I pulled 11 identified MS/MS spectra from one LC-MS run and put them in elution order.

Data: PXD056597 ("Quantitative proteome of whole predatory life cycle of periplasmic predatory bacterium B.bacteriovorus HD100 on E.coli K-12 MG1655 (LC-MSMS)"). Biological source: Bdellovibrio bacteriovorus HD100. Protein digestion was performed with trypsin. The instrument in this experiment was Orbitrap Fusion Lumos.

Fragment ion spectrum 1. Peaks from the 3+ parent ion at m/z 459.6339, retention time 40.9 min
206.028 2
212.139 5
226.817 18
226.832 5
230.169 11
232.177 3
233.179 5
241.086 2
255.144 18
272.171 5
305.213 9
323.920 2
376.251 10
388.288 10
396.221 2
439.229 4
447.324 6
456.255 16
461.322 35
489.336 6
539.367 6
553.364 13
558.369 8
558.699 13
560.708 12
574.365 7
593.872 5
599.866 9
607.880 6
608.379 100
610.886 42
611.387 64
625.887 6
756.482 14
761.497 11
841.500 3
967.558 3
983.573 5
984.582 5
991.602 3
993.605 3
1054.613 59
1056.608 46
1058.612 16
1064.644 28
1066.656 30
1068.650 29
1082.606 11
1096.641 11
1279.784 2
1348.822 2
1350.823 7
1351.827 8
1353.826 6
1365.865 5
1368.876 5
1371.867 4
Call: (tmtpro)-ALK(tmtpro)PSPR
Confidence in the match: 0.90
Modified residues: a TMTpro tag on the N-terminus and a TMTpro tag on K3; Matched intensity: 15%; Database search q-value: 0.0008; Protein match: Glucose-1-phosphate thymidylyltransferase (rfbA, Q6MLY3)
Peak identities: {"y2-NH3": 255.144, "y2": 272.171, "cleaved tag": 305.213, "b1": 376.251, "y4-NH3": 439.229, "y4": 456.255, "b3 2+": 461.322, "b2": 489.336, "b5 2+": 553.364}

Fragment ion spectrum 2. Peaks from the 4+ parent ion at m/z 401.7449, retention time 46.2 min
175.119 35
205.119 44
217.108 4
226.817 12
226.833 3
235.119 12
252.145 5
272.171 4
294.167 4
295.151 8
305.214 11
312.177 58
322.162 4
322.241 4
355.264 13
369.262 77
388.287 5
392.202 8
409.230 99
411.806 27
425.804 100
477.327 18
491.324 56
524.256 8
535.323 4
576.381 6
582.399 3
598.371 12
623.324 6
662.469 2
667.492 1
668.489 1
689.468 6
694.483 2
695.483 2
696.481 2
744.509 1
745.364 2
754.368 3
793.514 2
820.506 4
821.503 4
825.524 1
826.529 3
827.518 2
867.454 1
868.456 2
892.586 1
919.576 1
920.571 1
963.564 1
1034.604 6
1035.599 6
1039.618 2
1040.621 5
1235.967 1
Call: (tmtpro)-K(tmtpro)LMVDPHR
Confidence in the match: 0.99
Modified residues: a TMTpro tag on the N-terminus and a TMTpro tag on K1; Matched intensity: 76%; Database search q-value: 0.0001; Protein match: ADP-heptose synthase (rfaE, Q6MPW9)
Peak identities: {"y1": 175.119, "y3 2+": 205.119, "internal-PH": 235.119, "y2-H2O": 294.167, "y2-NH3": 295.151, "cleaved tag": 305.214, "y2": 312.177, "b1 2+": 369.262, "y3-NH3": 392.202, "y3": 409.230, "b2 2+": 425.804, "b3 2+": 491.324, "y4": 524.256, "p 3+": 535.323, "b5 2+": 598.371, "y5": 623.324, "y6": 754.368, "y7": 867.454}

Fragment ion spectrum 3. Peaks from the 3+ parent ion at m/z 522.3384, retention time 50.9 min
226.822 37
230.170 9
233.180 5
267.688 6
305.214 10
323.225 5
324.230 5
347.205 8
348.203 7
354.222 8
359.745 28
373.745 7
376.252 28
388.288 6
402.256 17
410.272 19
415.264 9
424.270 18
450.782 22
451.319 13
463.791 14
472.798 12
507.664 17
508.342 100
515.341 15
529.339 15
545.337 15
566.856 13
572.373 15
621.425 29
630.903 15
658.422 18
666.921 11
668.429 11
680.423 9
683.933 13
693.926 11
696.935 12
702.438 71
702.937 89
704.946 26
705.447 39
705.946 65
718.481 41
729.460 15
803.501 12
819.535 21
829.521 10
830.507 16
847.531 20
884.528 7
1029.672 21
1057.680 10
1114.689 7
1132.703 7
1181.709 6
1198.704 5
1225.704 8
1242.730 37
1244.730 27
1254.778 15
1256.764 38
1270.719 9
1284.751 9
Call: (tmtpro)-RTLATPIGK(tmtpro)
Confidence in the match: 0.99
Modified residues: a TMTpro tag on the N-terminus and a TMTpro tag on K9; Matched intensity: 38%; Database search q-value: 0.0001; Protein match: Small ribosomal subunit protein bS6 (rpsF, Q6MRP3)
Peak identities: {"cleaved tag": 305.214, "y4 2+": 359.745, "b4 2+": 373.745, "y5 2+": 410.272, "b5-H2O 2+": 415.264, "b5 2+": 424.270, "y1": 451.319, "b6-H2O 2+": 463.791, "b6 2+": 472.798, "y2": 508.342, "b7 2+": 529.339, "b2-NH3": 545.337, "y3": 621.425, "b3-NH3": 658.422, "y4": 718.481, "b4-NH3": 729.460, "y5": 819.535, "b5-H2O": 829.521, "b5-NH3": 830.507, "b5": 847.531, "a7": 1029.672, "b7": 1057.680, "b8": 1114.689}

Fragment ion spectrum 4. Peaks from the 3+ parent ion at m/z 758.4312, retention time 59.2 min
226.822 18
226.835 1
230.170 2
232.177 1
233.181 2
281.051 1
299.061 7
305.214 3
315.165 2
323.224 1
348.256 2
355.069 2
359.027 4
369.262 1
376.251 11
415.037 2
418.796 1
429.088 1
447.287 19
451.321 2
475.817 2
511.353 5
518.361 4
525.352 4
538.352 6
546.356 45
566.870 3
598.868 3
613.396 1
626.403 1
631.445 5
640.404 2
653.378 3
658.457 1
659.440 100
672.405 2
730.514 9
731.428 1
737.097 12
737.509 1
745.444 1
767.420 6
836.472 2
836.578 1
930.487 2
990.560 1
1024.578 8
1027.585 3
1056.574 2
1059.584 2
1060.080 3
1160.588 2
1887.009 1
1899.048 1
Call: (tmtpro)-K(tmtpro)VGGVM(ox)FYNDSK(tmtpro)
Confidence in the match: 0.90
Modified residues: a TMTpro tag on the N-terminus, a TMTpro tag on K1, oxidation on M6 and a TMTpro tag on K12; Matched intensity: 15%; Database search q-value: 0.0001; Protein match: UDP-N-acetylmuramoylalanine--D-glutamate ligase (murD, Q6MIF8)
Peak identities: {"cleaved tag": 305.214, "b1 2+": 369.262, "b2 2+": 418.796, "y1": 451.321, "b4 2+": 475.817, "b5 2+": 525.352, "y2": 538.352, "b6 2+": 598.868, "y3": 653.378, "b7 2+": 672.405, "p-CH4SO 3+": 737.097, "y4": 767.420, "b2": 836.578, "y5": 930.487, "y7-CH4SO": 1160.588}

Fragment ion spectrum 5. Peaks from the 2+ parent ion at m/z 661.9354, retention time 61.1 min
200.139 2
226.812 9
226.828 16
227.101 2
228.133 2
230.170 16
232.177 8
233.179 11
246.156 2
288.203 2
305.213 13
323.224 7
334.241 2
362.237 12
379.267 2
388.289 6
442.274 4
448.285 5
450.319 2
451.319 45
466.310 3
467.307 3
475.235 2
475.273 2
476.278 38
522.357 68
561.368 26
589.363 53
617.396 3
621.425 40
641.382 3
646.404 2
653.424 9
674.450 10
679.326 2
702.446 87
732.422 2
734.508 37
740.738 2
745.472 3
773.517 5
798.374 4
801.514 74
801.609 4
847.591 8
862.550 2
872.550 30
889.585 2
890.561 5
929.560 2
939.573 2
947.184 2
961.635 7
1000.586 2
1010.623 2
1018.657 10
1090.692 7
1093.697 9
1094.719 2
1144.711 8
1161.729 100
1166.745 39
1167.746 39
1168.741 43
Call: (tmtpro)-GNILVAK(tmtpro)
Confidence in the match: 0.99
Modified residues: a TMTpro tag on the N-terminus and a TMTpro tag on K7; Matched intensity: 59%; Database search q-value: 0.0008; Protein match: Outer membrane lipoprotein BamD-like domain-containing protein (Bd0006, Q6MRR6)
Peak identities: {"internal-NI-CO": 200.139, "internal-NI": 228.133, "cleaved tag": 305.213, "a1": 334.241, "b1": 362.237, "a2": 448.285, "y1": 451.319, "b2": 476.278, "y2": 522.357, "a3": 561.368, "b3": 589.363, "y3": 621.425, "p-NH3 2+": 653.424, "a4": 674.450, "b4": 702.446, "y4": 734.508, "a5": 773.517, "b5": 801.514, "y5": 847.591, "b6": 872.550, "y6": 961.635}

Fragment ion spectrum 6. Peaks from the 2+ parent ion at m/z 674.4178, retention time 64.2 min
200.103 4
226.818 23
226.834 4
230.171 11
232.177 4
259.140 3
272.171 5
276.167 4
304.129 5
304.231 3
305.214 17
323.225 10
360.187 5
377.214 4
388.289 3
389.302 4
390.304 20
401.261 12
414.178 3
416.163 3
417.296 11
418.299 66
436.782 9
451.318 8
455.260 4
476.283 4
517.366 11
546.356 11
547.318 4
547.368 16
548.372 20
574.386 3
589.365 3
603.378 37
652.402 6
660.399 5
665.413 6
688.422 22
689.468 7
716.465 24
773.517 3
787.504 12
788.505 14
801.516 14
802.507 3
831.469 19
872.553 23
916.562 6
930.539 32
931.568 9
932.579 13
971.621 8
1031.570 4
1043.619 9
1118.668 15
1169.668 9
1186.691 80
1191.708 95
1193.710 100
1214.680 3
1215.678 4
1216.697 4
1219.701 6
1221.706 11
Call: (tmtpro)-LVGNLAVTTR
Confidence in the match: 0.99
Modified residues: a TMTpro tag on the N-terminus; Matched intensity: 27%; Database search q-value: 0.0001; Protein match: ABC-type multidrug transport system substrate-binding protein (Bd1770, Q6MM72)
Peak identities: {"y2-NH3": 259.140, "y2": 276.167, "cleaved tag": 305.214, "y3-NH3": 360.187, "y3": 377.214, "a1": 390.304, "b1": 418.299, "y4": 476.283, "b2": 517.366, "y5": 547.318, "b3": 574.386, "y6": 660.399, "p-H2O 2+": 665.413, "a5": 773.517, "b5": 801.516, "y8": 831.469, "b6": 872.553, "y9": 930.539, "b7": 971.621}

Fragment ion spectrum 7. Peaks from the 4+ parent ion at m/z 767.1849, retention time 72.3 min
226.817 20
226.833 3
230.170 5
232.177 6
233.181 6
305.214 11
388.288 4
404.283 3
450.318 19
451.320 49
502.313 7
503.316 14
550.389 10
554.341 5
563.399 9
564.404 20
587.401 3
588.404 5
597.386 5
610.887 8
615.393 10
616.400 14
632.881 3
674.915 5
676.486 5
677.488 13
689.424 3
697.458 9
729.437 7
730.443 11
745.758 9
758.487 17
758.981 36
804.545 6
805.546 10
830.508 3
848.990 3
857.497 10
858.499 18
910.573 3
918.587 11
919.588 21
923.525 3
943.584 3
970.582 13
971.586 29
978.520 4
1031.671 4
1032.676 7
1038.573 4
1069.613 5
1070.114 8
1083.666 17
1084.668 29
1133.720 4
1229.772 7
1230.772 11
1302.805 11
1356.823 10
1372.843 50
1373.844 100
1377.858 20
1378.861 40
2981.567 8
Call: (tmtpro)-AANK(tmtpro)NIQSFNSGDTVNVFVK(tmtpro)
Confidence in the match: 0.90
Modified residues: a TMTpro tag on the N-terminus, a TMTpro tag on K4 and a TMTpro tag on K20; Matched intensity: 13%; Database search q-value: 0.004; Protein match: Large ribosomal subunit protein bL19 (rplS, Q6ML99)
Peak identities: {"cleaved tag": 305.214, "y1": 451.320, "y2": 550.389, "b5 2+": 554.341, "b6 2+": 610.887, "b7 2+": 674.915, "y3": 697.458, "b10 2+": 848.990, "y5": 910.573, "b13 2+": 978.520}
Likely co-fragmented peptide: (tmtpro)-PTINQLIK(tmtpro) (2+), giving b2 503.316, y2 564.404, b3 616.400, y3 677.488, b4 730.443, y4 805.546, b5 858.499, y5 919.588, b6 971.586, y6 1032.676, b7 1084.668, y7 1133.720

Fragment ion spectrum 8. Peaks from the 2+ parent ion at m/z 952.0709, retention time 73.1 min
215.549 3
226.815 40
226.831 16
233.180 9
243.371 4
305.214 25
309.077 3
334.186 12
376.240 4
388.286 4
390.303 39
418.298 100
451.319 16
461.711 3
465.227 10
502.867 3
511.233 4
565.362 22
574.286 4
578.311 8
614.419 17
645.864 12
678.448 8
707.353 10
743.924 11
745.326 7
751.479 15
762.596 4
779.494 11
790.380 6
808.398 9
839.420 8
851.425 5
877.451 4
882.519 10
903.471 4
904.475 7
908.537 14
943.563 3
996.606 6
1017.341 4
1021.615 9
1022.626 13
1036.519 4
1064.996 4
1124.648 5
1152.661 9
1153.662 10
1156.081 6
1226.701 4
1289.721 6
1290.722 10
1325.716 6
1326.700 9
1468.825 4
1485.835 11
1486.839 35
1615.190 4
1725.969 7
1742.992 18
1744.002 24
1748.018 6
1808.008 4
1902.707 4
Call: (tmtpro)-IPVHMIETINK(tmtpro)
Confidence in the match: 0.99
Modified residues: a TMTpro tag on the N-terminus and a TMTpro tag on K11; Matched intensity: 53%; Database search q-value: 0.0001; Protein match: RNA polymerase sigma factor SigA (rpoD, Q6MR57)
Peak identities: {"cleaved tag": 305.214, "internal-PVH": 334.186, "a1": 390.303, "b1": 418.298, "y1": 451.319, "internal-PVHM": 465.227, "internal-HMIE": 511.233, "y2": 565.362, "internal-PVHMI": 578.311, "b3": 614.419, "y3": 678.448, "internal-PVHMIE": 707.353, "b4": 751.479, "y4": 779.494, "b5": 882.519, "y5": 908.537, "p-NH3 2+": 943.563, "y6": 1021.615, "b7": 1124.648, "y7": 1152.661, "y7 isotope": 1153.662, "y8": 1289.721, "y10-NH3": 1468.825, "y10": 1485.835}

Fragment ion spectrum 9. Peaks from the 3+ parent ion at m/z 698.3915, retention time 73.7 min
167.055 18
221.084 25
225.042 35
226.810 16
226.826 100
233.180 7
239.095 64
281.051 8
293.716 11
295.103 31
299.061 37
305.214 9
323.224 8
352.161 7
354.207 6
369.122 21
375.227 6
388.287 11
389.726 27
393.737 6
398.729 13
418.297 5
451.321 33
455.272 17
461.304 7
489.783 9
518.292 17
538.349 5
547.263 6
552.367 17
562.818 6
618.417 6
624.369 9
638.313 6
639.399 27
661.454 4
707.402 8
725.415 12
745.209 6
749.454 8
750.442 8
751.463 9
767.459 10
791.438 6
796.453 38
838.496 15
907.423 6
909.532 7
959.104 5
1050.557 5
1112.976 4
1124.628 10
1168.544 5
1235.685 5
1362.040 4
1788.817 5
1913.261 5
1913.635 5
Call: (tmtpro)-GVYTALSGAMAQSTK(tmtpro)
Confidence in the match: 0.99
Modified residues: a TMTpro tag on the N-terminus and a TMTpro tag on K15; Matched intensity: 26%; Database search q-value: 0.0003
Peak identities: {"cleaved tag": 305.214, "y4-H2O 2+": 375.227, "y1": 451.321, "b2": 461.304, "y2": 552.367, "b3": 624.369, "y3": 639.399, "b4-H2O": 707.402, "b4": 725.415, "y4-H2O": 749.454, "y4": 767.459, "b5": 796.453, "y5": 838.496, "b6": 909.532, "b9": 1124.628}

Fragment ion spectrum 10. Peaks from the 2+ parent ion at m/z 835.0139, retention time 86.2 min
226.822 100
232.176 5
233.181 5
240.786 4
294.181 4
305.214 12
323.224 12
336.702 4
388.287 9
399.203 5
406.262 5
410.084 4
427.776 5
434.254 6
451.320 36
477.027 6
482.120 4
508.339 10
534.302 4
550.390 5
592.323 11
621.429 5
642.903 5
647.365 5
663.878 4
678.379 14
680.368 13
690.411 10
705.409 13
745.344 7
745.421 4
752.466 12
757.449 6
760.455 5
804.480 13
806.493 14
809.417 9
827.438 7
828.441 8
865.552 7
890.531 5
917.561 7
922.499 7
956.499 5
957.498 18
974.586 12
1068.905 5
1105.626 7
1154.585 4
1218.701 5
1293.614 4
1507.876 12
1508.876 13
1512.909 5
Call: (tmtpro)-TADIVLGMIK(tmtpro)
Confidence in the match: 0.99
Modified residues: a TMTpro tag on the N-terminus and a TMTpro tag on K10; Matched intensity: 27%; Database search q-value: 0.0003; Protein match: Na/Pi-cotransporter family protein (Bd2221, Q6ML05)
Peak identities: {"cleaved tag": 305.214, "b1": 406.262, "y1": 451.320, "b3": 592.323, "b4": 705.409, "y4": 752.466, "b5": 804.480, "y5": 865.552, "b6": 917.561, "b7": 974.586, "b8": 1105.626, "b9": 1218.701}

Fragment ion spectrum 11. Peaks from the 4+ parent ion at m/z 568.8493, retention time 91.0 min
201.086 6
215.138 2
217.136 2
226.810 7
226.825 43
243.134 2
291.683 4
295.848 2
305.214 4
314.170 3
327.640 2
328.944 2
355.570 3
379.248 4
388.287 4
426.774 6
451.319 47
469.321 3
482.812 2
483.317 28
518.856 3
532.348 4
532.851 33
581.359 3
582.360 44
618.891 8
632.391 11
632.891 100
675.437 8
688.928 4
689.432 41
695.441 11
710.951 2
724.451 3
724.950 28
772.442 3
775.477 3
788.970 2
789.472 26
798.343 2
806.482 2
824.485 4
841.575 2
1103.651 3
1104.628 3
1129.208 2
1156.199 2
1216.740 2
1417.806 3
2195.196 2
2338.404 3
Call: (tmtpro)-DK(tmtpro)IVAELAELMK(tmtpro)
Confidence in the match: 0.99
Modified residues: a TMTpro tag on the N-terminus, a TMTpro tag on K2 and a TMTpro tag on K12; Matched intensity: 72%; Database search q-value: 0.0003; Protein match: DNA gyrase subunit A (gyrA, Q6MRR7)
Peak identities: {"internal-AE": 201.086, "internal-EL-CO": 215.138, "internal-EL": 243.134, "y2 2+": 291.683, "cleaved tag": 305.214, "internal-AEL": 314.170, "b2 2+": 426.774, "y1": 451.319, "b3 2+": 483.317, "b4 2+": 532.851, "y2": 582.360, "b6 2+": 632.891, "b7 2+": 689.432, "y3": 695.441, "b8 2+": 724.950, "b9 2+": 789.472, "y4-H2O": 806.482, "y4": 824.485}